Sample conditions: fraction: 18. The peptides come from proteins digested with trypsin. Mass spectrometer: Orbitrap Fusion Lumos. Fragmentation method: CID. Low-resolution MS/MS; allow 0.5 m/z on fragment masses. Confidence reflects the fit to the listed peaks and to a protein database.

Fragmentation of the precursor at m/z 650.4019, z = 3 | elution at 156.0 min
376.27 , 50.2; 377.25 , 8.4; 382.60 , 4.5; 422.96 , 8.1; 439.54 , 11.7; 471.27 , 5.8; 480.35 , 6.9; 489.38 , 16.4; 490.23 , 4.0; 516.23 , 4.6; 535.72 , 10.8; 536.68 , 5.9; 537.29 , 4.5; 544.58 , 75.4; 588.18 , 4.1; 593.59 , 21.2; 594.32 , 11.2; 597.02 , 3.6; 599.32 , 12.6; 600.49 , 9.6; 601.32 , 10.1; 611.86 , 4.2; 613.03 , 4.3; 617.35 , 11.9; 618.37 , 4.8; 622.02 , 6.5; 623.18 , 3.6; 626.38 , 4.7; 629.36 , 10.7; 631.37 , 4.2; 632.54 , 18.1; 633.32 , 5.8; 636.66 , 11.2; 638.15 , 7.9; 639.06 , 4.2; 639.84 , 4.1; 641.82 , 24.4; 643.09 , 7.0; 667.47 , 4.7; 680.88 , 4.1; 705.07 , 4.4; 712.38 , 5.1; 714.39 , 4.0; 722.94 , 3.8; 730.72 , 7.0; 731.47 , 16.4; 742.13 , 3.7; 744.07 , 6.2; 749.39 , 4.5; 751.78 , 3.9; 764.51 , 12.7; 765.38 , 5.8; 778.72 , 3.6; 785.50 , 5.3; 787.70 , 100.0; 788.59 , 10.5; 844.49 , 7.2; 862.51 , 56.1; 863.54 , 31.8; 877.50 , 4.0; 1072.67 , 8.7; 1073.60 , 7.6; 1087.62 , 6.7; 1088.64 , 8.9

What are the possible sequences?
[+229.1629]-TLAFSIPILM[+15.9949]QLK[+229.1629]
P(correct): 99%

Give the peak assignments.
376.27 -> y1, 377.25 -> y1 isotope, 422.96 -> b6-H2O^2+, 439.54 -> y5^2+, 480.35 -> b7^2+, 489.38 -> y2, 490.23 -> y2 isotope, 544.58 -> y7^2+, 593.59 -> b9^2+, 599.32 -> y3-H2O, 601.32 -> y8^2+, 617.35 -> y3, 618.37 -> y3 isotope, 749.39 -> b5, 764.51 -> y4, 765.38 -> y4 isotope, 787.70 -> b12^2+, 844.49 -> b6-H2O, 862.51 -> b6, 863.54 -> b6 isotope, 877.50 -> y5, 1072.67 -> b8, 1087.62 -> y7